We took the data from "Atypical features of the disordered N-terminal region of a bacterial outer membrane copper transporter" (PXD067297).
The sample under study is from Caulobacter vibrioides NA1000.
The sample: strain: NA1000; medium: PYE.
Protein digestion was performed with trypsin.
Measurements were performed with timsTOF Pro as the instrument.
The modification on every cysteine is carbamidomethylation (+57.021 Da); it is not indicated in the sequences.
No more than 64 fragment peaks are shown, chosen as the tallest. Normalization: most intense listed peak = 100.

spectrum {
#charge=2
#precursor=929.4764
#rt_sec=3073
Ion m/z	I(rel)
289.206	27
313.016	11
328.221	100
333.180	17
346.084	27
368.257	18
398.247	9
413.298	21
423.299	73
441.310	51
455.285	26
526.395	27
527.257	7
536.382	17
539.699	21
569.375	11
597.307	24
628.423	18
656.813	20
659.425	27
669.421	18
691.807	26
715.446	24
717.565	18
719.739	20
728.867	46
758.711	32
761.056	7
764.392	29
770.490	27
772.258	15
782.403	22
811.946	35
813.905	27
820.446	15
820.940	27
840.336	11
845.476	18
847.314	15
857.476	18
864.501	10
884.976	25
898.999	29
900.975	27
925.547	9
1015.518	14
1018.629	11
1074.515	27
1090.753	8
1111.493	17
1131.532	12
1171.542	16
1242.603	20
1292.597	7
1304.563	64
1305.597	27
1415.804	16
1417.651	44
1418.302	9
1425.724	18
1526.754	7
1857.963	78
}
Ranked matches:
- TLLLIDDDDDLRGALAE, high
Share of listed intensity explained: 39%; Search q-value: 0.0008; Organism: Caulobacter vibrioides; Termini: one end was not made by the enzyme
Interpreted peaks: y10 = 1074.515, y12 = 1304.563, y13 = 1417.651, b3 = 328.221, b4 = 441.310, b6 = 669.421, b11 = 1242.603, b14 = 1526.754, b15++ = 820.446, y11-H2O = 1171.542, y15-NH3++ = 813.905, b4-H2O = 423.299, b5-H2O = 536.382, parent = 1857.963, b15++ iso1 = 820.940